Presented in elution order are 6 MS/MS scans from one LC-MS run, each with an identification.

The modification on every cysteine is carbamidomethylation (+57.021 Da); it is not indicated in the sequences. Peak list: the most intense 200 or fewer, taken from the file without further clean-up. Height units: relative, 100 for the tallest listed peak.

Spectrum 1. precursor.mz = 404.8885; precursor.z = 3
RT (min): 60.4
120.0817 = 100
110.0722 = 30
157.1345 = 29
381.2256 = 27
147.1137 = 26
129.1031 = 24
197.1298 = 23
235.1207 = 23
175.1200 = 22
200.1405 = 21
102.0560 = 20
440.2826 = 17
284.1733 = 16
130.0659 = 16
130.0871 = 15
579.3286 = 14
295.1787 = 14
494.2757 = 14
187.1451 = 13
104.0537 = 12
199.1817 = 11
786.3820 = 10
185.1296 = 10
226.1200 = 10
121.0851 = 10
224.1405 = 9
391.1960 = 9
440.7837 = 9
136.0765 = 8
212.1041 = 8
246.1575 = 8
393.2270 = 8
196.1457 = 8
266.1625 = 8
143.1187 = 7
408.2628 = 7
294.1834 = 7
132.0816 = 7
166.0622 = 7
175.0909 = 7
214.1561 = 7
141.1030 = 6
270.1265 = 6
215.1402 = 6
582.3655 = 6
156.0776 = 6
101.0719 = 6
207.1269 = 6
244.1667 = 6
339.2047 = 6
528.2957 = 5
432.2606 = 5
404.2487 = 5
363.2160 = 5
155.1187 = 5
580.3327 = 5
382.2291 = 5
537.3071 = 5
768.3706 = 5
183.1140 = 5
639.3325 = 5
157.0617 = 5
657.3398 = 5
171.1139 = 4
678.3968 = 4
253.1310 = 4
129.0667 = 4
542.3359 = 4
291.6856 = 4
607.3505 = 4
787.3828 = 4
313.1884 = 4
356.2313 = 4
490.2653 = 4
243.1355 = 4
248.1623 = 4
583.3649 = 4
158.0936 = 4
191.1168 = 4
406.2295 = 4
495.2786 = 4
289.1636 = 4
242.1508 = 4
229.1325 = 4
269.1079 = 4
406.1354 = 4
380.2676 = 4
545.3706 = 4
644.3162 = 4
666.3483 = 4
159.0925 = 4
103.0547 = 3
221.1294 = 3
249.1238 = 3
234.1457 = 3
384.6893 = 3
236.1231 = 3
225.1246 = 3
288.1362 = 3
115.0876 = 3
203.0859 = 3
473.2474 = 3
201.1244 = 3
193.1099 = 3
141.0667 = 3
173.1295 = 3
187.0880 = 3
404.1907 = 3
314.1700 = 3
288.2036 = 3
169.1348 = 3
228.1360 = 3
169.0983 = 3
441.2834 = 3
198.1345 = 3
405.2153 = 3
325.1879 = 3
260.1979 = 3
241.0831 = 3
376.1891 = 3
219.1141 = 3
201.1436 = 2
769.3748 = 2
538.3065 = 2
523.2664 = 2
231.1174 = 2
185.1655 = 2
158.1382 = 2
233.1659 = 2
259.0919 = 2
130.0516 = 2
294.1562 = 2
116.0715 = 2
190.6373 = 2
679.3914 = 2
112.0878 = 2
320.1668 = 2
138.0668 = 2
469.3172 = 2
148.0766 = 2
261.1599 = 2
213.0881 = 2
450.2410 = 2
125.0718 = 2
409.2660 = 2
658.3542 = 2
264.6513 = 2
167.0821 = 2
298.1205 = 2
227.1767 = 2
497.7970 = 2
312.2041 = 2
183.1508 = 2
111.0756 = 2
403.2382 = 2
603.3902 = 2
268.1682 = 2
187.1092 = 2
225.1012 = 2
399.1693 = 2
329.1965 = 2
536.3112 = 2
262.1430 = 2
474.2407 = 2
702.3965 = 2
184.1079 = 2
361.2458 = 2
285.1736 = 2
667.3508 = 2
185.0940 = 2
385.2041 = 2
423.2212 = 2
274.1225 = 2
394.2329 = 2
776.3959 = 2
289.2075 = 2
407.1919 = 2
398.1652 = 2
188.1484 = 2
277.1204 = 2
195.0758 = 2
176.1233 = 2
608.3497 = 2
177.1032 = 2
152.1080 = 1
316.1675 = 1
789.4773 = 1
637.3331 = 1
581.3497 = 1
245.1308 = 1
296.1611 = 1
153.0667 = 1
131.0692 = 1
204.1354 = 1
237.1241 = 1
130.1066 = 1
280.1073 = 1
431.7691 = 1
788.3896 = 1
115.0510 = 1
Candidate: QLAIEEFPHK with an M+1 precursor
Conf.: secure, 99%
PTMs: none; Source protein: Aspartate--tRNA ligase (CAALFM_C104030WA, A0A1D8PD81); Protein positions: 487-496; Species: Candida albicans
Fragment annotation: 147.1137 = y1+ | 284.1733 = y2+ | 381.2256 = y3+ | 191.1168 = y3++ | 528.2957 = y4+ | 264.6513 = y4++ | 657.3398 = y5+ | 786.3820 = y6+ | 450.2410 = y7++ | 242.1508 = b2+ | 313.1884 = b3+ | 129.1031 = y1-H2O+ | 130.0871 = y1-NH3+ | 266.1625 = y2-H2O+ | 363.2160 = y3-H2O+ | 639.3325 = y5-H2O+ | 320.1668 = y5-H2O++ | 768.3706 = y6-H2O+ | 384.6893 = y6-H2O++ | 224.1405 = b2-H2O+ | 225.1246 = b2-NH3+ | 295.1787 = b3-H2O+ | 296.1611 = b3-NH3+ | 408.2628 = b4-H2O+ | 537.3071 = b5-H2O+ | 666.3483 = b6-H2O+ | 101.0719 = a1+ | 214.1561 = a2+ | 314.1700 = internal AIE | 102.0560 = imm(E) | 110.0722 = imm(H) | 120.0817 = imm(F) | 111.0756 = imm(H) isotope | 121.0851 = imm(F) isotope | 285.1736 = y2+ isotope | 382.2291 = y3+ isotope | 409.2660 = b4-H2O+ isotope | 538.3065 = b5-H2O+ isotope | 667.3508 = b6-H2O+ isotope | 769.3748 = y6-H2O+ isotope | 787.3828 = y6+ isotope | 788.3896 = y6+ 2nd isotope

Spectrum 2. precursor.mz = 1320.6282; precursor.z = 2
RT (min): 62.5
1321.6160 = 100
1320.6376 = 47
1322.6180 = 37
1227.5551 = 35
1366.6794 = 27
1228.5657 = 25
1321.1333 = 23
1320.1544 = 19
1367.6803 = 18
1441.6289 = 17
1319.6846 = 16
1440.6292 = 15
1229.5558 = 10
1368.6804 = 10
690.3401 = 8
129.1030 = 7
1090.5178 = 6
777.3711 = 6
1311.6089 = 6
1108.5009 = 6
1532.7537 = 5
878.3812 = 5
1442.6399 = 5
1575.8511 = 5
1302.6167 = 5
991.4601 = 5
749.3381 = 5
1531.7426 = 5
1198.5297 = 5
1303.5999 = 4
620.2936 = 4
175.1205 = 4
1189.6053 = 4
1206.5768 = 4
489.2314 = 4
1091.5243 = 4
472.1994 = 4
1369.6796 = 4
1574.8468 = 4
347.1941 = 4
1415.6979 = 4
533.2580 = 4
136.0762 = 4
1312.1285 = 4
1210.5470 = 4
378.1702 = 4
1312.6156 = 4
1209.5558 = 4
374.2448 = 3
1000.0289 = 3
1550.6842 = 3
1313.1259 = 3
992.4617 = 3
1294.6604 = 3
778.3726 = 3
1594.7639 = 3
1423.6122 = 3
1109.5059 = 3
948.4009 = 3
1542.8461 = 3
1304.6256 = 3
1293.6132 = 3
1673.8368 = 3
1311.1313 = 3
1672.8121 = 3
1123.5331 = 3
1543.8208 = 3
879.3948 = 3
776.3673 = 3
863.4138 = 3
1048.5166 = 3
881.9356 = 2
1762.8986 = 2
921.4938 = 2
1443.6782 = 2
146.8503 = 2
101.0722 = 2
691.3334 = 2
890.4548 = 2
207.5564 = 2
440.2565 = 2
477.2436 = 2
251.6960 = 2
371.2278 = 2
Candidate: KIESCGTSSGTPSASVVIEESGEAEK with an M+1 precursor
Conf.: probable, 90%
PTMs: only the fixed ones; Source protein: Peptidyl-prolyl cis-trans isomerase (CPR3, Q5ALM6); Protein positions: 166-191; Species: Candida albicans
Fragment annotation: 347.1941 = y3+ | 533.2580 = y5+ | 620.2936 = y6+ | 749.3381 = y7+ | 878.3812 = y8+ | 991.4601 = y9+ | 1090.5178 = y10+ | 1189.6053 = y11+ | 1531.7426 = y15+ | 371.2278 = b3+ | 776.3673 = b7+ | 863.4138 = b8+ | 1108.5009 = b11+ | 129.1030 = y1-H2O+ | 1672.8121 = y17-NH3+ | 440.2565 = b4-H2O+ | 1311.1313 = precursor-H2O++ | 1311.6089 = precursor-NH3++ | 777.3711 = b7+ isotope | 778.3726 = b7+ 2nd isotope | 992.4617 = y9+ isotope | 1091.5243 = y10+ isotope | 1109.5059 = b11+ isotope | 1532.7537 = y15+ isotope

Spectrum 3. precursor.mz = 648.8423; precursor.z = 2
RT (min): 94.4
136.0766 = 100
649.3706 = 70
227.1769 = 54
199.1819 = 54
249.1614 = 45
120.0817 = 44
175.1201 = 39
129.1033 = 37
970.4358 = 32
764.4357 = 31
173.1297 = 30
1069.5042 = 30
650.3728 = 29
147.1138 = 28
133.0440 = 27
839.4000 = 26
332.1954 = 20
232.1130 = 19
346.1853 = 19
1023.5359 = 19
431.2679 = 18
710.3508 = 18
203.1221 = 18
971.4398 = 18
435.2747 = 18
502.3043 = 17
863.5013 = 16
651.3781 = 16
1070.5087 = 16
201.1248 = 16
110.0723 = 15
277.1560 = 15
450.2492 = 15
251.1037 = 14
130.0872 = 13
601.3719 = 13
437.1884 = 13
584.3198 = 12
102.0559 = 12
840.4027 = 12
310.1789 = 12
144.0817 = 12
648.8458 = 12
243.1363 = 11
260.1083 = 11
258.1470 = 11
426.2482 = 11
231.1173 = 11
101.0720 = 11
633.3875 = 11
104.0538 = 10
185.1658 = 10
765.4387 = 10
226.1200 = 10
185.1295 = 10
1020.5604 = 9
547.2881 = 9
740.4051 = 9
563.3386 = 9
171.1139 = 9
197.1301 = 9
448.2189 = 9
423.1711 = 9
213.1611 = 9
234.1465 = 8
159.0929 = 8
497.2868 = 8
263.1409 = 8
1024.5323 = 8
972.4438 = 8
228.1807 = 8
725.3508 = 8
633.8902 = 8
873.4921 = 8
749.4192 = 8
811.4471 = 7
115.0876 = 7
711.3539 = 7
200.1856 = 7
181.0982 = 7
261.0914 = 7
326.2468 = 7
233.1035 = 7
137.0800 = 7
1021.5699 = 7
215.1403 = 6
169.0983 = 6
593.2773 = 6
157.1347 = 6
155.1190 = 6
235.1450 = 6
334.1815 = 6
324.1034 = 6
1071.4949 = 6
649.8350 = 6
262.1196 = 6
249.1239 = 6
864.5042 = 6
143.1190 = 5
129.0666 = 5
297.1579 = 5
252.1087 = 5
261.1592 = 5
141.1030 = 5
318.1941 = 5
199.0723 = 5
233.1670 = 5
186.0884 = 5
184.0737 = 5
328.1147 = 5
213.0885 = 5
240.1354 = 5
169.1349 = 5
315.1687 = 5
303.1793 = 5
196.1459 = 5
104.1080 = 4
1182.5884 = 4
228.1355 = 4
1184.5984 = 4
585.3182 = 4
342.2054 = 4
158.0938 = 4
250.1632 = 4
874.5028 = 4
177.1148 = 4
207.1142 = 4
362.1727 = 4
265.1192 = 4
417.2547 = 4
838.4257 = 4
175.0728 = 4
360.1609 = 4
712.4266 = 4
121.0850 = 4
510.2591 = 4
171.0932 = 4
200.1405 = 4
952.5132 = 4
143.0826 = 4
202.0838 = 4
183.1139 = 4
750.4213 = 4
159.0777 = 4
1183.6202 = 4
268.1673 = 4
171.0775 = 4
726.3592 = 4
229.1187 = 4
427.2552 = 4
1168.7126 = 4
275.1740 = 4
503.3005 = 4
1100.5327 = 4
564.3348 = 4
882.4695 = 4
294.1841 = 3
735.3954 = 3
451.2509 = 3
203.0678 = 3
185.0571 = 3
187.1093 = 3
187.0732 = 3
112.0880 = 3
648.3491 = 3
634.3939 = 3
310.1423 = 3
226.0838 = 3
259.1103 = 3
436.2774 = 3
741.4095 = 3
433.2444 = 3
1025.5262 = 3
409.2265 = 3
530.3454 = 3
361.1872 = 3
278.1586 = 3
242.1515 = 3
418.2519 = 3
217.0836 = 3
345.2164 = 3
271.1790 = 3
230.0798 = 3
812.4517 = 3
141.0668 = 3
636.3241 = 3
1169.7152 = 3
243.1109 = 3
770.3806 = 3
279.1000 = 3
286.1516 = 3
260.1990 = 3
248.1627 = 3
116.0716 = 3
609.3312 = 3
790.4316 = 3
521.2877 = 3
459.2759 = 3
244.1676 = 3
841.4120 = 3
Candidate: ILVMEYVSGER with an M+1 precursor
Conf.: secure, 99%
PTMs: none; Source protein: ABC1 atypical kinase-like domain-containing protein (CAALFM_C501490CA, A0A1D8PN63); Protein positions: 334-344; Species: Candida albicans
Fragment annotation: 175.1201 = y1+ | 361.1872 = y3+ | 448.2189 = y4+ | 547.2881 = y5+ | 710.3508 = y6+ | 839.4000 = y7+ | 970.4358 = y8+ | 1069.5042 = y9+ | 1182.5884 = y10+ | 227.1769 = b2+ | 326.2468 = b3+ | 158.0938 = y1-NH3+ | 286.1516 = y2-H2O+ | 199.1819 = a2+ | 360.1609 = internal VME | 102.0559 = imm(E) | 104.0538 = imm(M) | 112.0880 = imm(R-NH3) | 136.0766 = imm(Y) | 137.0800 = imm(Y) isotope | 200.1856 = a2+ isotope | 228.1807 = b2+ isotope | 711.3539 = y6+ isotope | 840.4027 = y7+ isotope | 841.4120 = y7+ 2nd isotope | 971.4398 = y8+ isotope | 972.4438 = y8+ 2nd isotope | 1070.5087 = y9+ isotope

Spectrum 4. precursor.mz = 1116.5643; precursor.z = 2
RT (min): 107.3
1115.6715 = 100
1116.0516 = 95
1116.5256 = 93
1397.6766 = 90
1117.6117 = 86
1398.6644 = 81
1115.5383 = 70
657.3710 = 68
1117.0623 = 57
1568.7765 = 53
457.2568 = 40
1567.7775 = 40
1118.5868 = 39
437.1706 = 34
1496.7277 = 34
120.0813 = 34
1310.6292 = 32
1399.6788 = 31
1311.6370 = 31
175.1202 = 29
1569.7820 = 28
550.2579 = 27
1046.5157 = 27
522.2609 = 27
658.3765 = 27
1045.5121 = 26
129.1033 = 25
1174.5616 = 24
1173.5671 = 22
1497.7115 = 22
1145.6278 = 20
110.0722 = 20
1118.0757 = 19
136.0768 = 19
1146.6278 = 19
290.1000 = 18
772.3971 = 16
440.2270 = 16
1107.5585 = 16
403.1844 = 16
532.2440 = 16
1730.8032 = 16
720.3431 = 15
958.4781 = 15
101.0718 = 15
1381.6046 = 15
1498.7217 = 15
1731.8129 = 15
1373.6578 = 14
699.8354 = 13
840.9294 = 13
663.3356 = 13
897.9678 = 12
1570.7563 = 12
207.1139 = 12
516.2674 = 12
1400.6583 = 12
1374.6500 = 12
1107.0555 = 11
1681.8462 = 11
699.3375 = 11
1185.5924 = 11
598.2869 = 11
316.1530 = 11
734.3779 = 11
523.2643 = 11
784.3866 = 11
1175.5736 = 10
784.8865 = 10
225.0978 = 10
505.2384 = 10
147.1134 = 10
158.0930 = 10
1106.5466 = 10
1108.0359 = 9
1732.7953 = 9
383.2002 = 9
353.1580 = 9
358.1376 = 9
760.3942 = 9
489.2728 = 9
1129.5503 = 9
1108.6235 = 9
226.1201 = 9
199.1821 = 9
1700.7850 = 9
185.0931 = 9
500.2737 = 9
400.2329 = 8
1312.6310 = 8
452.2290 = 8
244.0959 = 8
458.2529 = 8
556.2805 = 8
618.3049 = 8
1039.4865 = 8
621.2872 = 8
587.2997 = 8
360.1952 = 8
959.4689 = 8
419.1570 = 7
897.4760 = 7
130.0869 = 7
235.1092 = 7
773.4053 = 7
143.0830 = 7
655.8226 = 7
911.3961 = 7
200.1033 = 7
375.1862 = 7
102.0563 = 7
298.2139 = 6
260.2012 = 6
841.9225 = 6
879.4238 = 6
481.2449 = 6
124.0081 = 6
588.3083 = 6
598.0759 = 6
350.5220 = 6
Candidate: FSSDLIAVSHQSWDSIGPQR with an M+2 precursor
Conf.: probable, 90%
PTMs: none; Source protein: Acyl-coenzyme A oxidase (PXP2, Q5AJD6); Protein positions: 544-563; Species: Candida albicans
Fragment annotation: 175.1202 = y1+ | 400.2329 = y3+ | 457.2568 = y4+ | 657.3710 = y6+ | 772.3971 = y7+ | 958.4781 = y8+ | 1045.5121 = y9+ | 1173.5671 = y10+ | 587.2997 = y10++ | 1310.6292 = y11+ | 655.8226 = y11++ | 1397.6766 = y12+ | 699.3375 = y12++ | 1496.7277 = y13+ | 1567.7775 = y14+ | 784.3866 = y14++ | 840.9294 = y15++ | 897.4760 = y16++ | 235.1092 = b2+ | 437.1706 = b4+ | 550.2579 = b5+ | 663.3356 = b6+ | 734.3779 = b7+ | 1185.5924 = b11+ | 158.0930 = y1-NH3+ | 383.2002 = y3-NH3+ | 440.2270 = y4-NH3+ | 419.1570 = b4-H2O+ | 532.2440 = b5-H2O+ | 207.1139 = a2+ | 522.2609 = a5+ | 1106.5466 = precursor-H2O++ | 225.0978 = internal SH | 226.1201 = internal PQ | 290.1000 = internal SSD | 298.2139 = internal LIA | 316.1530 = internal SDL | 353.1580 = internal SHQ | 403.1844 = internal SSDL | 452.2290 = internal VSHQ | 101.0718 = imm(Q) | 110.0722 = imm(H) | 120.0813 = imm(F) | 523.2643 = a5+ isotope | 658.3765 = y6+ isotope | 699.8354 = y12++ isotope | 773.4053 = y7+ isotope | 784.8865 = y14++ isotope | 1046.5157 = y9+ isotope | 1107.0555 = precursor-H2O++ isotope | 1107.5585 = precursor-H2O++ 2nd isotope | 1174.5616 = y10+ isotope | 1175.5736 = y10+ 2nd isotope | 1311.6370 = y11+ isotope | 1312.6310 = y11+ 2nd isotope | 1568.7765 = y14+ isotope | 1569.7820 = y14+ 2nd isotope

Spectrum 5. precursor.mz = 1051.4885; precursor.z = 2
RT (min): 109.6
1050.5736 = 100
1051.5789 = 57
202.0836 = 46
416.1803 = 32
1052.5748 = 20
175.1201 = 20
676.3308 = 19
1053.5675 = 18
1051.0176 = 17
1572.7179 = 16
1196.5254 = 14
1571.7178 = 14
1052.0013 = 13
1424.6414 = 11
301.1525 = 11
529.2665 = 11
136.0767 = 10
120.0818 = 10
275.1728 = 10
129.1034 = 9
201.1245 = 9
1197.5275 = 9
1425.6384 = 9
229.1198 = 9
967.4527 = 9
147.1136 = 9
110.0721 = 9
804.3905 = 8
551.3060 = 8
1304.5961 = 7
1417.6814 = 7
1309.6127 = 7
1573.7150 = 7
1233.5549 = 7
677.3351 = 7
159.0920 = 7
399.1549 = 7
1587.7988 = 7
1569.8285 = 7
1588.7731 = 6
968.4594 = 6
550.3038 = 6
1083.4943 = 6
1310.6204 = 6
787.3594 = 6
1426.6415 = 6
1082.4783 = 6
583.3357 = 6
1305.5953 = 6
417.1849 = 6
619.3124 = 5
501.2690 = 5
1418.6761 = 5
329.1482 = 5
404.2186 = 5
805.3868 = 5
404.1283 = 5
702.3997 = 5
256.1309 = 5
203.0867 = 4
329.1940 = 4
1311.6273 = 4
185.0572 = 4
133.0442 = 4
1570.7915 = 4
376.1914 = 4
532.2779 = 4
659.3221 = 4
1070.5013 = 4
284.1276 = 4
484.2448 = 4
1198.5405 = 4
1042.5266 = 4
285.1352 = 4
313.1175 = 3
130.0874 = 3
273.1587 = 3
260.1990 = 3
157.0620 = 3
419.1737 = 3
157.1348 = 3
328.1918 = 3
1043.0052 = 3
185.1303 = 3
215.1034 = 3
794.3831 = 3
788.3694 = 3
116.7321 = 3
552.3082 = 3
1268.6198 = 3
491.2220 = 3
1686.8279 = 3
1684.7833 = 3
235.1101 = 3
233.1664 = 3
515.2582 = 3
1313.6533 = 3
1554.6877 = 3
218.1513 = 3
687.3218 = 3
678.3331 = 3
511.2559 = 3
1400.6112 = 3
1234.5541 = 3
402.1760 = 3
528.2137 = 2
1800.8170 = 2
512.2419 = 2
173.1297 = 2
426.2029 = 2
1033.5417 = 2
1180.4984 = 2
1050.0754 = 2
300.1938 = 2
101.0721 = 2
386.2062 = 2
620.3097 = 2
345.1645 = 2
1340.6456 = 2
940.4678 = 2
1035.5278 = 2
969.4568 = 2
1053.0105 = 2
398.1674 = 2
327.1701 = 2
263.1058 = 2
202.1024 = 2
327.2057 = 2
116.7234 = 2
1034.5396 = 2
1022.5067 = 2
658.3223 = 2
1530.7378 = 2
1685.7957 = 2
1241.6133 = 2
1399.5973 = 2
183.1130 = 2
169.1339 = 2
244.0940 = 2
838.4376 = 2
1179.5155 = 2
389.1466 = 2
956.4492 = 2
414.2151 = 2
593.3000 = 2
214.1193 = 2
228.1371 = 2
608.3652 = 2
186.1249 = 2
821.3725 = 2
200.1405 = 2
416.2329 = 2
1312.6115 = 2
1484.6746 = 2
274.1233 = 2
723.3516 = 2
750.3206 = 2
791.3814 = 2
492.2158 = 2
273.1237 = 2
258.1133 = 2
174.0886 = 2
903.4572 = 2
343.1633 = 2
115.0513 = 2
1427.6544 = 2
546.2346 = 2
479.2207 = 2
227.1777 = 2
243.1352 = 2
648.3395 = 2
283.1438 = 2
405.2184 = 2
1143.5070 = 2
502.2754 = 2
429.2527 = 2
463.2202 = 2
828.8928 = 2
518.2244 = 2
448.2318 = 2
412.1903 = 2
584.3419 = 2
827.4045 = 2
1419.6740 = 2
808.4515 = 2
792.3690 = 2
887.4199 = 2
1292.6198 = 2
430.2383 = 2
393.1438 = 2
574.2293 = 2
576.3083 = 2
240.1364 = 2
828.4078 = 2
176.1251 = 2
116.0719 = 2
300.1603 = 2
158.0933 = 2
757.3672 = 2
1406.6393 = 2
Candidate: SNVDIFDLNDYQGSQEGAK with an M+2 precursor
Conf.: secure, 99%
PTMs: none
Fragment annotation: 147.1136 = y1+ | 218.1513 = y2+ | 275.1728 = y3+ | 404.2186 = y4+ | 532.2779 = y5+ | 619.3124 = y6+ | 804.3905 = y8+ | 967.4527 = y9+ | 1082.4783 = y10+ | 1196.5254 = y11+ | 1309.6127 = y12+ | 1571.7178 = y14+ | 1684.7833 = y15+ | 202.0836 = b2+ | 301.1525 = b3+ | 416.1803 = b4+ | 529.2665 = b5+ | 676.3308 = b6+ | 1424.6414 = b12+ | 129.1034 = y1-H2O+ | 130.0874 = y1-NH3+ | 200.1405 = y2-H2O+ | 201.1245 = y2-NH3+ | 386.2062 = y4-H2O+ | 787.3594 = y8-NH3+ | 1554.6877 = y14-NH3+ | 185.0572 = b2-NH3+ | 283.1438 = b3-H2O+ | 284.1276 = b3-NH3+ | 398.1674 = b4-H2O+ | 399.1549 = b4-NH3+ | 511.2559 = b5-H2O+ | 512.2419 = b5-NH3+ | 658.3223 = b6-H2O+ | 887.4199 = b8-NH3+ | 1406.6393 = b12-H2O+ | 174.0886 = a2+ | 273.1587 = a3+ | 501.2690 = a5+ | 648.3395 = a6+ | 186.1249 = internal NV-CO | 214.1193 = internal NV | 215.1034 = internal VD | 228.1371 = internal LN | 229.1198 = internal DI | 235.1101 = internal FD-CO | 263.1058 = internal FD | 273.1237 = internal QGS | 329.1482 = internal NVD | 343.1633 = internal DLN | 376.1914 = internal DIF | 393.1438 = internal NDY | 101.0721 = imm(Q) | 120.0818 = imm(F) | 136.0767 = imm(Y) | 203.0867 = b2+ isotope | 405.2184 = y4+ isotope | 417.1849 = b4+ isotope | 502.2754 = a5+ isotope | 659.3221 = b6-H2O+ isotope | 677.3351 = b6+ isotope | 678.3331 = b6+ 2nd isotope | 788.3694 = y8-NH3+ isotope | 805.3868 = y8+ isotope | 968.4594 = y9+ isotope | 969.4568 = y9+ 2nd isotope | 1197.5275 = y11+ isotope | 1198.5405 = y11+ 2nd isotope | 1310.6204 = y12+ isotope | 1311.6273 = y12+ 2nd isotope | 1425.6384 = b12+ isotope | 1426.6415 = b12+ 2nd isotope | 1427.6544 = b12+ 3rd isotope | 1572.7179 = y14+ isotope | 1573.7150 = y14+ 2nd isotope | 1685.7957 = y15+ isotope

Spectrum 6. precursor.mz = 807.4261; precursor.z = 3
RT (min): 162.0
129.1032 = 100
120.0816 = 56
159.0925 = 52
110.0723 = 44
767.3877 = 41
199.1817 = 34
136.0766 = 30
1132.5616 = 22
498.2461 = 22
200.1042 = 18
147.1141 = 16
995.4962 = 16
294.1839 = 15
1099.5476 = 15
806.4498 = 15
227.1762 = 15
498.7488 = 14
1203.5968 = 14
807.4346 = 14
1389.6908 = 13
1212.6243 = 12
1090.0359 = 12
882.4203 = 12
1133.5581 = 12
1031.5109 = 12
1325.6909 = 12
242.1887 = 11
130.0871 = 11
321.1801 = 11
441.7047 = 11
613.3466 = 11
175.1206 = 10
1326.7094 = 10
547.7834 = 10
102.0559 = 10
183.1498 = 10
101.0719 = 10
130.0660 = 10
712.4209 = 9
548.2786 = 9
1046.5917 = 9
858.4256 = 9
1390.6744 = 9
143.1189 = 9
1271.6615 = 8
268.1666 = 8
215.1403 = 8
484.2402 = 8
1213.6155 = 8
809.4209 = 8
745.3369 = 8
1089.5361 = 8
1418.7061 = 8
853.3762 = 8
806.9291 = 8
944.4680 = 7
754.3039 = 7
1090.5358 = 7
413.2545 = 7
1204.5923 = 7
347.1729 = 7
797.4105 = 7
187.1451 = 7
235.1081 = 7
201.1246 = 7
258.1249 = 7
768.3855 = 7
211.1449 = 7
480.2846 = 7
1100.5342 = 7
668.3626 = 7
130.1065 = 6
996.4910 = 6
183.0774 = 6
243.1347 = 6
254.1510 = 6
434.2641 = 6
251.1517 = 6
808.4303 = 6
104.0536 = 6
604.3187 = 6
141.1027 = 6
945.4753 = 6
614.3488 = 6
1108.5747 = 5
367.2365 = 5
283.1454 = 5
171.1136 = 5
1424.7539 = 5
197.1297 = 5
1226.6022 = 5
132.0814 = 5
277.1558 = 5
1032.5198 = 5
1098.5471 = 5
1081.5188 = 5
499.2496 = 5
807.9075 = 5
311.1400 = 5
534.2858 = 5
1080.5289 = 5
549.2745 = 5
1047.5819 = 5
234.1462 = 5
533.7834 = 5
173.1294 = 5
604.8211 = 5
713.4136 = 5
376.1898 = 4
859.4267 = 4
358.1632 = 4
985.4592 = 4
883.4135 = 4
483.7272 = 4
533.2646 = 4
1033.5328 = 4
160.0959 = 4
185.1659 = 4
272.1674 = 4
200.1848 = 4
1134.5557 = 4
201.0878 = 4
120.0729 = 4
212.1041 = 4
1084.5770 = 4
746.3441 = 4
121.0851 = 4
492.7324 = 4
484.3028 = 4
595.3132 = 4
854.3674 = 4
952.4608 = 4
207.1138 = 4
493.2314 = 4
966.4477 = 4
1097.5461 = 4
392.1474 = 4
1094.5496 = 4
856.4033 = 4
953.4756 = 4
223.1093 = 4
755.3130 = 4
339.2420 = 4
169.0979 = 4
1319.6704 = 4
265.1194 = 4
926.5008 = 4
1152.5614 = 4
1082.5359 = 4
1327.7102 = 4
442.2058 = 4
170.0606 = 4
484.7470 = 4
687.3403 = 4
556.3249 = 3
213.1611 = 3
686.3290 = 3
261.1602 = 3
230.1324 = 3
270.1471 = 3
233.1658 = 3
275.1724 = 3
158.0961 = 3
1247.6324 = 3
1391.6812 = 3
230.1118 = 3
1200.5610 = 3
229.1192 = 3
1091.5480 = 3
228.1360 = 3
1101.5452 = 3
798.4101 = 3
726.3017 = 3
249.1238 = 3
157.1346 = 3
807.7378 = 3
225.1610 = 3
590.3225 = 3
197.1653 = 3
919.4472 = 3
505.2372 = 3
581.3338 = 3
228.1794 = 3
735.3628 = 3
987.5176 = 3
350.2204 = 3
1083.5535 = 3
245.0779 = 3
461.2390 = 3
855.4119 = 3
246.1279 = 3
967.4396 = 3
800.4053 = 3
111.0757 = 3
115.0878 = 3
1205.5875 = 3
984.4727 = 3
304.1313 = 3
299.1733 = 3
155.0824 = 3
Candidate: LKGEDSDLHVIIFDELDSVFK with an M+1 precursor
Conf.: secure, 99%
PTMs: none; Source protein: Vesicular-fusion protein SEC18 (SEC18, P34732); Protein positions: 372-392; Species: Candida albicans
Fragment annotation: 147.1141 = y1+ | 294.1839 = y2+ | 197.1297 = y3++ | 480.2846 = y4+ | 595.3132 = y5+ | 952.4608 = y8+ | 1099.5476 = y9+ | 1212.6243 = y10+ | 1325.6909 = y11+ | 1424.7539 = y12+ | 1089.5361 = y19++ | 242.1887 = b2+ | 745.3369 = b7+ | 858.4256 = b8+ | 995.4962 = b9+ | 498.2461 = b9++ | 1094.5496 = b10+ | 547.7834 = b10++ | 604.3187 = b11++ | 129.1032 = y1-H2O+ | 130.0871 = y1-NH3+ | 277.1558 = y2-NH3+ | 1081.5188 = y9-H2O+ | 987.5176 = y17-H2O++ | 1080.5289 = y19-H2O++ | 225.1610 = b2-NH3+ | 141.1027 = b3-H2O++ | 350.2204 = internal LHV | 358.1632 = internal DEL | 376.1898 = internal IFD | 392.1474 = internal FDE | 102.0559 = imm(E) | 110.0723 = imm(H) | 120.0816 = imm(F) | 111.0757 = imm(H) isotope | 121.0851 = imm(F) isotope | 130.1065 = y1-H2O+ isotope | 498.7488 = b9++ isotope | 499.2496 = b9++ 2nd isotope | 604.8211 = b11++ isotope | 746.3441 = b7+ isotope | 859.4267 = b8+ isotope | 996.4910 = b9+ isotope | 1090.0359 = y19++ isotope | 1090.5358 = y19++ 2nd isotope

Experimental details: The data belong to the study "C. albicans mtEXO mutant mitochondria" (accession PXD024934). This sample is of Candida albicans origin. The study examines how loss of the main mitochondrial RNA-degrading complex (mtEXO) changes the mitochondrial proteome of Candida albicans. Proteins from mitochondria isolated from mutant and control strains were compared by LC-MS/MS. Sample details: material: isolated mitochondria; extract: FASP trypsin digest. Digestion protease: trypsin. Setup: LTQ Orbitrap Elite, HCD.